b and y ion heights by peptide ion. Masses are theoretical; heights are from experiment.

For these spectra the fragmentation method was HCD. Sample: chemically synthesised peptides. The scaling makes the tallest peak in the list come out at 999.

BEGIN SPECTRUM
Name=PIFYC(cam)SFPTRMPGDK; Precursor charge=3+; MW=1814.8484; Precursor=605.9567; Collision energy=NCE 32
| mass/charge | I | ion |
| :--- | :--- | :--- |
| 147.1128 | 210 | y1 |
| 211.1441 | 470 | b2 |
| 358.2125 | 130 | b3 |
| 416.2140 | 210 | y4 |
| 451.2317 | 130 | y8(2+) |
| 521.2758 | 50 | b4 |
| 524.7659 | 30 | y9(2+) |
| 568.2819 | 40 | y10(2+) |
| 648.2972 | 390 | y11(2+) |
| 729.8289 | 400 | y12(2+) |
| 803.3630 | 999 | y13(2+) |
| 859.9051 | 260 | y14(2+) |
| 901.4560 | 889 | y8 |
| 1048.5244 | 180 | y9 |
| 1135.5564 | 300 | y10 |
| 1295.5872 | 150 | y11 |
END SPECTRUM

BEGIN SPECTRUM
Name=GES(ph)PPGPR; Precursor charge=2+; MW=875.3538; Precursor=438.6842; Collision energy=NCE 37
| mass/charge | I | ion |
| :--- | :--- | :--- |
| 175.1190 | 50 | y1 |
| 187.0713 | 60 | b2 |
| 213.6266 | 70 | y4(2+) |
| 262.1530 | 160 | y5(2+) |
| 272.1717 | 40 | y2 |
| 329.1932 | 230 | y3 |
| 354.0697 | 20 | b3 |
| 426.2459 | 999 | y4 |
| 523.2987 | 280 | y5 |
END SPECTRUM

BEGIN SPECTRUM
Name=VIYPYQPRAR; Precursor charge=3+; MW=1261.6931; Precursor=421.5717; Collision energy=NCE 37
| mass/charge | I | ion |
| :--- | :--- | :--- |
| 175.1190 | 140 | y1 |
| 213.1598 | 120 | b2 |
| 246.1561 | 40 | y2 |
| 250.1586 | 40 | y4(2+) |
| 314.1879 | 50 | y5(2+) |
| 395.7196 | 160 | y6(2+) |
| 444.2459 | 999 | y7(2+) |
| 499.3099 | 160 | y4 |
| 525.7776 | 370 | y8(2+) |
| 582.3196 | 20 | y9(2+) |
| 627.3685 | 70 | y5 |
| 790.4318 | 120 | y6 |
| 887.4846 | 80 | y7 |
END SPECTRUM

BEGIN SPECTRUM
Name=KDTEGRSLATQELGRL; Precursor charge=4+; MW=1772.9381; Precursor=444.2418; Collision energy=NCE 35
| mass/charge | I | ion |
| :--- | :--- | :--- |
| 132.1019 | 210 | y1 |
| 173.0921 | 20 | b3(2+) |
| 229.6579 | 60 | y4(2+) |
| 244.1292 | 90 | b2 |
| 288.2030 | 20 | y2 |
| 344.1747 | 10 | b6(2+) |
| 345.1768 | 50 | b3 |
| 345.2245 | 999 | y3 |
| 387.6907 | 70 | b7(2+) |
| 444.2327 | 340 | b8(2+) |
| 458.3085 | 669 | y4 |
| 479.7513 | 360 | b9(2+) |
| 530.2751 | 200 | b10(2+) |
| 549.2883 | 20 | y15(3+) |
| 587.3511 | 549 | y5 |
| 594.3044 | 110 | b11(2+) |
| 658.8257 | 40 | b12(2+) |
| 715.3915 | 90 | y13(2+) |
| 887.4581 | 60 | b8 |
| 958.4952 | 60 | b9 |
| 1059.5430 | 40 | b10 |
END SPECTRUM

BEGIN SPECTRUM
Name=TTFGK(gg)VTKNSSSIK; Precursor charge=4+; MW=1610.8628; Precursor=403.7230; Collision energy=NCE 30
| mass/charge | I | ion |
| :--- | :--- | :--- |
| 147.1128 | 699 | y1 |
| 203.1026 | 639 | b2 |
| 260.1969 | 180 | y2 |
| 261.1501 | 50 | y5(2+) |
| 347.2289 | 330 | y3 |
| 382.2191 | 210 | y7(2+) |
| 402.5665 | 140 | y10(3+) |
| 432.7429 | 470 | y8(2+) |
| 434.2609 | 240 | y4 |
| 470.5964 | 90 | y12(3+) |
| 482.2771 | 450 | y9(2+) |
| 521.2930 | 380 | y5 |
| 603.3461 | 999 | y10(2+) |
| 631.8568 | 719 | y11(2+) |
| 635.3359 | 669 | y6 |
| 705.3910 | 90 | y12(2+) |
| 763.4308 | 200 | y7 |
| 864.4785 | 350 | y8 |
| 963.5469 | 190 | y9 |
END SPECTRUM

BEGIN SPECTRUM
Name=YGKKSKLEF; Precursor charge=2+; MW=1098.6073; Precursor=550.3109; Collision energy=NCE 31
| mass/charge | I | ion |
| :--- | :--- | :--- |
| 166.0863 | 180 | y1 |
| 221.0921 | 40 | b2 |
| 295.1288 | 60 | y2 |
| 349.1870 | 50 | b3 |
| 403.2502 | 140 | b7(2+) |
| 440.2686 | 210 | y7(2+) |
| 467.7715 | 999 | b8(2+) |
| 468.7793 | 360 | y8(2+) |
| 477.2820 | 220 | b4 |
| 536.3079 | 50 | y4 |
| 623.3399 | 190 | y5 |
| 692.4090 | 100 | b6 |
| 751.4349 | 290 | y6 |
| 805.4930 | 200 | b7 |
| 934.5356 | 70 | b8 |
| 936.5513 | 90 | y8 |
END SPECTRUM

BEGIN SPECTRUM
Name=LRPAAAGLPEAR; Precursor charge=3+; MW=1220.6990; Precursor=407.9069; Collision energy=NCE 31
| mass/charge | I | ion |
| :--- | :--- | :--- |
| 175.1190 | 90 | y1 |
| 236.6293 | 390 | y4(2+) |
| 246.1561 | 350 | y2 |
| 270.1924 | 50 | b2 |
| 290.6819 | 50 | b6(2+) |
| 319.1927 | 50 | b7(2+) |
| 375.1987 | 170 | y3 |
| 375.7347 | 10 | b8(2+) |
| 438.2823 | 30 | b4 |
| 472.2514 | 999 | y4 |
| 509.3195 | 170 | b5 |
| 580.3566 | 50 | b6 |
| 585.3355 | 20 | y5 |
| 637.3780 | 899 | b7 |
| 642.3569 | 70 | y6 |
| 713.3940 | 10 | y7 |
| 750.4621 | 70 | b8 |
END SPECTRUM

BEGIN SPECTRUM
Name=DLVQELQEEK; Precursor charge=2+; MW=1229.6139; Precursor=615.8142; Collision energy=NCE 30
| mass/charge | I | ion |
| :--- | :--- | :--- |
| 147.1128 | 160 | y1 |
| 229.1183 | 959 | b2 |
| 276.1554 | 80 | y2 |
| 328.1867 | 200 | b3 |
| 405.1980 | 150 | y3 |
| 452.2245 | 90 | y7(2+) |
| 456.2453 | 40 | b4 |
| 501.7588 | 180 | y8(2+) |
| 533.2566 | 160 | y4 |
| 585.2878 | 40 | b5 |
| 646.3406 | 310 | y5 |
| 775.3832 | 739 | y6 |
| 903.4418 | 999 | y7 |
| 1002.5102 | 559 | y8 |
END SPECTRUM

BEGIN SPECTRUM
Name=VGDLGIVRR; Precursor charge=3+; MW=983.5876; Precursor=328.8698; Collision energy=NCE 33
| mass/charge | I | ion |
| :--- | :--- | :--- |
| 157.0972 | 30 | b2 |
| 175.1190 | 500 | y1 |
| 215.6479 | 20 | y3(2+) |
| 272.1241 | 10 | b3 |
| 272.1899 | 30 | y4(2+) |
| 300.7007 | 150 | y5(2+) |
| 331.2201 | 20 | y2 |
| 357.2427 | 999 | y6(2+) |
| 414.7561 | 70 | y7(2+) |
| 430.2885 | 80 | y3 |
| 443.2669 | 420 | y8(2+) |
| 543.3726 | 30 | y4 |
| 600.3940 | 160 | y5 |
| 713.4781 | 10 | y6 |
END SPECTRUM

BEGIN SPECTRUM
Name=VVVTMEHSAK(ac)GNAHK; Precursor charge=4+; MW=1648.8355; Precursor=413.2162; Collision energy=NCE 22
| mass/charge | I | ion |
| :--- | :--- | :--- |
| 147.1128 | 20 | y1 |
| 199.1441 | 300 | b2 |
| 417.8681 | 50 | y11(3+) |
| 427.7276 | 20 | y8(2+) |
| 451.5507 | 220 | y12(3+) |
| 484.5735 | 839 | y13(3+) |
| 496.2570 | 70 | y9(2+) |
| 517.5963 | 80 | y14(3+) |
| 526.2732 | 40 | y5 |
| 560.7783 | 110 | y10(2+) |
| 626.2986 | 649 | y11(2+) |
| 676.8224 | 999 | y12(2+) |
| 696.3787 | 20 | y6 |
| 726.3566 | 50 | y13(2+) |
| 854.4479 | 20 | y8 |
END SPECTRUM

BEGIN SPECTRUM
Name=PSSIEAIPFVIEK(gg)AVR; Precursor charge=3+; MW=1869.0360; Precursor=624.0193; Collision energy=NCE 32
| mass/charge | I | ion |
| :--- | :--- | :--- |
| 175.1190 | 150 | y1 |
| 185.0921 | 80 | b2 |
| 272.1241 | 60 | b3 |
| 274.1874 | 110 | y2 |
| 294.1848 | 30 | y4(2+) |
| 345.2245 | 120 | y3 |
| 358.7061 | 30 | y5(2+) |
| 385.2082 | 90 | b4 |
| 415.2481 | 140 | y6(2+) |
| 514.2507 | 170 | b5 |
| 585.2878 | 769 | b6 |
| 586.8430 | 709 | y9(2+) |
| 587.3624 | 549 | y4 |
| 698.3719 | 609 | b7 |
| 716.4050 | 679 | y5 |
| 795.4247 | 50 | b8 |
| 829.4890 | 999 | y6 |
| 928.5574 | 609 | y7 |
| 942.4931 | 220 | b9 |
| 1041.5615 | 80 | b10 |
| 1075.6259 | 250 | y8 |
| 1172.6786 | 669 | y9 |
END SPECTRUM

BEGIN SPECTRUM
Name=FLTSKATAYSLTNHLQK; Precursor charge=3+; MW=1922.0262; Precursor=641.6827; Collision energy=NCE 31
| mass/charge | I | ion |
| :--- | :--- | :--- |
| 147.1128 | 714 | y1 |
| 261.1598 | 856 | b2 |
| 275.1714 | 214 | y2 |
| 362.2074 | 143 | b3 |
| 370.7061 | 214 | y6(2+) |
| 388.2554 | 143 | y3 |
| 427.2481 | 143 | y7(2+) |
| 470.7642 | 143 | y8(2+) |
| 525.3143 | 285 | y4 |
| 552.2958 | 143 | y9(2+) |
| 592.3215 | 143 | b11(2+) |
| 638.3383 | 143 | y11(2+) |
| 639.3573 | 500 | y5 |
| 642.8453 | 571 | b12(2+) |
| 648.3715 | 143 | b6 |
| 673.8568 | 214 | y12(2+) |
| 737.9042 | 143 | y13(2+) |
| 740.4050 | 999 | y6 |
| 749.4192 | 143 | b7 |
| 768.3963 | 71 | b14(2+) |
| 781.4203 | 143 | y14(2+) |
| 820.4564 | 357 | b8 |
| 831.9441 | 428 | y15(2+) |
| 853.4890 | 428 | y7 |
| 888.4861 | 71 | y16(2+) |
| 888.9676 | 143 | b16(2+) |
| 940.5211 | 642 | y8 |
| 983.5197 | 71 | b9 |
| 1070.5516 | 143 | b10 |
| 1103.5844 | 285 | y9 |
| 1174.6215 | 143 | y10 |
| 1275.6692 | 143 | y11 |
| 1346.7063 | 143 | y12 |
END SPECTRUM

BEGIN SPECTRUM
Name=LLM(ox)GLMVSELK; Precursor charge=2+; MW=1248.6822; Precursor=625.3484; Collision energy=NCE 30
| mass/charge | I | ion |
| :--- | :--- | :--- |
| 147.1128 | 100 | y1 |
| 227.1754 | 370 | b2 |
| 260.1969 | 160 | y2 |
| 374.2108 | 160 | b3 |
| 389.2395 | 40 | y3 |
| 431.2323 | 100 | b4 |
| 476.2715 | 280 | y4 |
| 512.2643 | 330 | y9(2+) |
| 544.3163 | 50 | b5 |
| 568.8063 | 250 | y10(2+) |
| 575.3399 | 220 | y5 |
| 675.3568 | 30 | b6 |
| 706.3804 | 569 | y6 |
| 774.4252 | 20 | b7 |
| 819.4645 | 140 | y7 |
| 876.4859 | 999 | y8 |
| 1023.5213 | 819 | y9 |
| 1136.6053 | 60 | y10 |
END SPECTRUM